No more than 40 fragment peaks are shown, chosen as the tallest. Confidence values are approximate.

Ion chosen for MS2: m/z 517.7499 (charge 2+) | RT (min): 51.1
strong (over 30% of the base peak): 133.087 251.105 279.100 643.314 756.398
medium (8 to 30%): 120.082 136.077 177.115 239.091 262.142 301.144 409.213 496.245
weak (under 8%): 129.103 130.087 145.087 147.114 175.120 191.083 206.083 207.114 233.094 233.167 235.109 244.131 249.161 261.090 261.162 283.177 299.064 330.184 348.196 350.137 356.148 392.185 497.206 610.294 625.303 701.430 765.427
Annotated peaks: {"y1": 147.114, "y2": 262.142, "y3": 409.213, "y4": 496.245, "y5": 643.314, "y6": 756.398, "b2": 279.100, "b3": 392.185, "y1-H2O": 129.103, "y1-NH3": 130.087, "y2-H2O": 244.131, "y5-H2O": 625.303, "b2-H2O": 261.090, "a2": 251.105, "int. FS-CO": 207.114, "int. IF-CO": 233.167, "int. FS": 235.109, "int. IF": 261.162, "int. IFS-H2O": 330.184, "int. IFS": 348.196, "int. SFD": 350.137, "int. FSFD": 497.206, "immonium F": 120.082, "immonium Y": 136.077}
Hits: {"DYIFSFDK": 0.99}
Molecular formula: C50H67N9O15 | Calculated mass: 1033.4757 Da | Error: +9.3 ppm | Share of listed intensity explained: 78% | Bond coverage: 6 of 7 | Species: Homo sapiens | Measured neutral mass: 1033.485 Da

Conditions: The sample under study is from Homo sapiens. Which fragmentation method? HCD.